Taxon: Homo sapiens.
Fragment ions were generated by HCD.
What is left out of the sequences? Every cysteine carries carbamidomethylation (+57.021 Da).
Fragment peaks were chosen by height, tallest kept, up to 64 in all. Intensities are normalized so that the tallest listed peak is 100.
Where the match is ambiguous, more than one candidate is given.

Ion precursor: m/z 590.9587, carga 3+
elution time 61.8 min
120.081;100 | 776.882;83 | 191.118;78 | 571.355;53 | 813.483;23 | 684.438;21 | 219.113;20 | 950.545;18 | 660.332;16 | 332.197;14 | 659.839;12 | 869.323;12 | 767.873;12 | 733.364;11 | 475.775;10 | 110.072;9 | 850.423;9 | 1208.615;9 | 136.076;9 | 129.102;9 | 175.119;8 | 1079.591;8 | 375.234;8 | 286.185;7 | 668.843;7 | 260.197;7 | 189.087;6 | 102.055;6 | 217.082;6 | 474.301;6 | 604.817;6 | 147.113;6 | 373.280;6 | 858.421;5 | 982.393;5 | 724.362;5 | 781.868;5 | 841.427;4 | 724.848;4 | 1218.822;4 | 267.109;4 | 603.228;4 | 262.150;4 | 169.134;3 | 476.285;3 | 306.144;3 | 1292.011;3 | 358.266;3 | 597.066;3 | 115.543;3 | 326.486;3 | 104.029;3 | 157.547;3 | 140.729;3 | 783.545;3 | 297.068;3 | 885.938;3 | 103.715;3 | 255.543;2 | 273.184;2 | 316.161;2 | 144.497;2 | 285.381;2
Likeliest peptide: AFSEQEEHELPVLSR
Est. probability: 0.99
Elemental formula: C77H119N21O27; Mass error: -2.3 ppm; Explained intensity: 81%; Protein: SAM and SH3 domain-containing protein 3 (SASH3, O75995); Residues: 129-143; Order taken from the database: none
Explained peaks:
imm(E): 102.055
imm(H): 110.072
imm(F): 120.081
y1+: 175.119
int(SE-CO): 189.087
a2+: 191.118
int(SE): 217.082
b2+: 219.113
y2+: 262.150
int(EH): 267.109
y5++: 286.185
b3+: 306.144
y3+: 375.234
y4+: 474.301
y8++: 475.775
y5+: 571.355
y10++: 604.817
y11-H2O++: 659.839
y11-NH3++: 660.332
y11++: 668.843
y6+: 684.438
y12-H2O++: 724.362
y12-NH3++: 724.848
y12++: 733.364
y13-H2O++: 767.873
y13++: 776.882
y7+: 813.483
y14++: 850.423
precursor++: 885.938
y8+: 950.545
y9+: 1079.591
y10+: 1208.615